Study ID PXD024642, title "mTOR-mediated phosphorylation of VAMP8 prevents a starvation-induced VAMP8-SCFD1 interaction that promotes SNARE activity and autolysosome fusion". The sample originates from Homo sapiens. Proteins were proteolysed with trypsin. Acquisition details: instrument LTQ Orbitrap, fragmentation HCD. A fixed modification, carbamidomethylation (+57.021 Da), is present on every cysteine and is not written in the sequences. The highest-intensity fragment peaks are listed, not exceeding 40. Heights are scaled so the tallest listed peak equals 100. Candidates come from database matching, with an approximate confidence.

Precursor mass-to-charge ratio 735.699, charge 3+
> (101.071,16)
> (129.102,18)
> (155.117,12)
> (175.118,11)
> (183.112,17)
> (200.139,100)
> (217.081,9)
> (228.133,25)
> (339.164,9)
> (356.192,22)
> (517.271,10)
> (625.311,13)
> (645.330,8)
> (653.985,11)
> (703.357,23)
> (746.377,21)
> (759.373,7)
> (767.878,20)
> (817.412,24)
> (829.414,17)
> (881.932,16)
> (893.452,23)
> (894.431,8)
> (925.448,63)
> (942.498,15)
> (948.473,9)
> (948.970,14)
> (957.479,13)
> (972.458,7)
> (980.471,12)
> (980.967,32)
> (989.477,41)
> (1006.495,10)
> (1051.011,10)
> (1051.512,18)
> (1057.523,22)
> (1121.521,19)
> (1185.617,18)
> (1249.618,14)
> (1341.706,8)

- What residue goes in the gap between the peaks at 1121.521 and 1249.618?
  Gap of 128.097 observed, consistent with residue mass 128.095 for lysine (K).

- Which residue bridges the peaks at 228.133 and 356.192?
  Gap of 128.059 observed, consistent with residue mass 128.059 for glutamine (Q).

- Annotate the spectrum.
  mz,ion
175.118,y1 +R
517.271,y4 +NVE
645.330,y5 +Q
746.377,y6 +T
1006.495,y8 +IM[+15.9949]
1121.521,y9 +N[+0.9840]
1249.618,y10 +K
625.311,y10^2
703.357,y12^2 +GV
767.878,y13^2 +E
817.412,y14^2 +V
881.932,y15^2 +E
925.448,y16^2 +S
989.477,y17^2 +Q
228.133,b2 +NL
356.192,b3 +Q
829.414,y7-CH4SO
942.498,y8-CH4SO
1057.523,y9-CH4SO
1185.617,y10-CH4SO
1341.706,y12-CH4SO
893.452,y16-CH4SO^2
957.479,y17-CH4SO^2
980.471,y17-H2O^2
980.967,y17-NH3^2
339.164,b3-NH3
200.139,a2
217.081,SE internal
101.071,imm. Q

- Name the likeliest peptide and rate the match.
  NLQSEVEGVKN[+0.9840]IM[+15.9949]TQNVER
Probability: 99%

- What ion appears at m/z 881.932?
  The peak at m/z 881.932 comes from y15^2, that is, the last 15 residues (EVEGVKNIMTQNVER), charge 2+.

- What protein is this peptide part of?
  Vesicle-associated membrane protein 8 (VAMP8, Q9BV40), residues 15 to 33.

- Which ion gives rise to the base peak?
  The ion a2 accounts for m/z 200.139: the first 2 residues (NL), charge 1+, minus CO.